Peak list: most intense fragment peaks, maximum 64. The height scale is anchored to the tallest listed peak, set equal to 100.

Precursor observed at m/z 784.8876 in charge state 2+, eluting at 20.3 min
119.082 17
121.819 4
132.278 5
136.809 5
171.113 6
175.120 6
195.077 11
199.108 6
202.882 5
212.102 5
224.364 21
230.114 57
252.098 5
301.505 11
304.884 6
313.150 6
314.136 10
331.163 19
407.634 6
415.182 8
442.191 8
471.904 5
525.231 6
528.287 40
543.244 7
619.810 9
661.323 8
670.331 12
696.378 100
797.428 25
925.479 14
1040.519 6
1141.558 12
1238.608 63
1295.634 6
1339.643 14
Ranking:
* TQTPTDQTPAPGQAR: 99%
Chemical formula: C64H105N21O25 | Calculated monoisotopic mass: 1567.7590 Da | Error: +1.0 ppm | Matched intensity: 80% | Cleavages seen: 9 of 14 | Species: Streptomyces peucetius | Precursor neutral mass: 1567.761 Da
Assignments:
ion	m/z
y1	175.120
y5	528.287
y7	696.378
y8	797.428
y9	925.479
y10	1040.519
y11	1141.558
y12	1238.608
y12^2	619.810
y13	1339.643
y13^2	670.331
b2	230.114
b3	331.163
y13-H2O^2	661.323
b2-H2O	212.102
b3-H2O	313.150
b3-NH3	314.136
int TP-CO	171.113
int TP	199.108
int TPTD	415.182
int PTDQ	442.191
int PTDQT	543.244

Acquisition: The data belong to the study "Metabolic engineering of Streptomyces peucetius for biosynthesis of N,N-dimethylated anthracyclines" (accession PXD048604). Species sampled: Streptomyces peucetius subsp. caesius. The protease used was trypsin. Run on Q Exactive HF, fragmented with HCD.